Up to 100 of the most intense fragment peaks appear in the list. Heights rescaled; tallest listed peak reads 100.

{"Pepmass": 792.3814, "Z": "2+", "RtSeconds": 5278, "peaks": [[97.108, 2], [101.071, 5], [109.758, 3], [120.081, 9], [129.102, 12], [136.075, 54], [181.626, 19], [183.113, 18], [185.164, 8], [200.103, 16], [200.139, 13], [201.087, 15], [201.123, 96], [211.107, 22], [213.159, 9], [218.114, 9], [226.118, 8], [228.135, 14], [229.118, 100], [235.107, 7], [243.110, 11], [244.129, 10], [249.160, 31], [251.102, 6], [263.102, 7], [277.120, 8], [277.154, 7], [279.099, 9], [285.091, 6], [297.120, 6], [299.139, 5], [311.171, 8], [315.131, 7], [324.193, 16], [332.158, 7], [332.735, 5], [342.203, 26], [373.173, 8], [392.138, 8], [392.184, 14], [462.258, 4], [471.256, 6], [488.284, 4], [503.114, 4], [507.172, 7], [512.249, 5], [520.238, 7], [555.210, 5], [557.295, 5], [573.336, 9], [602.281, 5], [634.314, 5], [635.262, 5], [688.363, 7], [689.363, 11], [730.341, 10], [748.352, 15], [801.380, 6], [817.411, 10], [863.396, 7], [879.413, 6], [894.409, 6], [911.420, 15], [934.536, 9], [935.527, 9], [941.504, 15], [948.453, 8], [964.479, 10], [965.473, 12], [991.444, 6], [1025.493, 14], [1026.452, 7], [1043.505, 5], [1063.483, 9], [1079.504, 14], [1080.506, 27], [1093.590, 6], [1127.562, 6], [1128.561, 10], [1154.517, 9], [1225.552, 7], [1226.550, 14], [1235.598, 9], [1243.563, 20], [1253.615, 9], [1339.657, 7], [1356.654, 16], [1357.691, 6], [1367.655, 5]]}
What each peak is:
- y_2 +QA, 218.11
- y_3 +N, 332.16
- y_5 +KI, 573.34
- y_6 +D, 688.36
- y_7 +E, 817.41
- y_8 +F, 964.48
- y_9 +D, 1079.50
- b_2 +EV, 229.12
- b_3 +L, 342.20
- y_2-H2O, 200.10
- y_2-NH3, 201.09
- y_3-NH3, 315.13
- y_10-NH3, 1225.55
- b_2-H2O, 211.11
- b_3-H2O, 324.19
- b_5-H2O, 602.28
- b_10-NH3, 1235.60
- a_2, 201.12
- int. VL-CO, 185.16
- int. IN-CO, 200.14
- int. VL, 213.16
- int. IN, 228.14
- int. DF-CO, 235.11
- int. NQ, 243.11
- int. DK, 244.13
- int. LY-CO, 249.16
- int. YD-CO, 251.10
- int. DF, 263.10
- int. FE, 277.12
- int. LY, 277.15
- int. YD, 279.10
- int. EDK, 373.17
- int. LYD, 392.18
- int. DKIN, 471.26
- int. DFED, 507.17
- int. FEDK, 520.24
- int. YDFE, 555.21
- immonium Q, 101.07
- immonium F, 120.08
- immonium Y, 136.08
Top hit: EVLYDFEDKINQA
Confidence in the match: near certain, 99%
PTMs: none
Formula: C71H106N16O25
Theoretical neutral mass: 1582.7515 Da
Mass error: -2.1 ppm
Share of listed intensity explained: 59%
Backbone bonds with an ion: 9 of 12
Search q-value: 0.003
Measured neutral mass: 1582.748 Da
Residues the ladder does not order: E1-V2, K9-I10, Q12-A13

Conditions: Organism(s): Arabidopsis thaliana. Experimental condition: genotype: DCS1 overexpression (YFP tag); treatment: immunoprecipitation bait DCS1 (YFP tag). Enzyme: trypsin. The spectra come from Orbitrap Fusion, and fragmentation was by HCD.